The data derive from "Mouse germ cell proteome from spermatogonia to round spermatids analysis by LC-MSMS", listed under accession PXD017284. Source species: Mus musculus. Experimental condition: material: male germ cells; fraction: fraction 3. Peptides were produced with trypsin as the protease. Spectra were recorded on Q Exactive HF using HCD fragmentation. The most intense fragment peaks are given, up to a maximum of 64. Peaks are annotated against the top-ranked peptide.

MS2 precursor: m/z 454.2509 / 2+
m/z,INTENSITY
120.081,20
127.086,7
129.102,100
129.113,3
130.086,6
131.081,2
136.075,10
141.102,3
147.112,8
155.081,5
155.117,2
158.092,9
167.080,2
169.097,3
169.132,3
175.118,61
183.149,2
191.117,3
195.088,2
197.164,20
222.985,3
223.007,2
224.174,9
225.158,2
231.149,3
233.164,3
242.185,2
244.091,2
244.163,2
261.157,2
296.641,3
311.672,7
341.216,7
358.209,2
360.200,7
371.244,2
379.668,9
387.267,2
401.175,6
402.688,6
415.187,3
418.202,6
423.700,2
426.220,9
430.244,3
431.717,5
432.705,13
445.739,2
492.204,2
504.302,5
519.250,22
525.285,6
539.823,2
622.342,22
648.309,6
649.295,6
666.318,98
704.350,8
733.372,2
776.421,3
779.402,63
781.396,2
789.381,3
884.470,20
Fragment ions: 666.318 y5, 779.402 y6, 175.118 y1, 519.250 y4, 120.081 imm F, 158.092 y1-17, 224.174 b2-18, 418.202 y3, 401.175 y3-17, 649.295 y5-17, 648.309 y5-18, 233.164 int. LF-28, 129.113 imm R, 371.244 b3-18, 225.158 b2-17, 261.157 int. LF, 244.091 int. NE, 445.739 precursor-17^2, 242.185 b2, 492.204 int. FTNE
Hits:
1) KLFTNER - high
Modifications: none
Chemical formula: C40H66N12O12
Explained intensity: 49%
Bond coverage: 5 of 6
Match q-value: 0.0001
Protein: Protein Spindly (Spdl1, Q923A2)
Neutral mass: 906.487 Da
Residues whose order the peaks leave open: N5-E6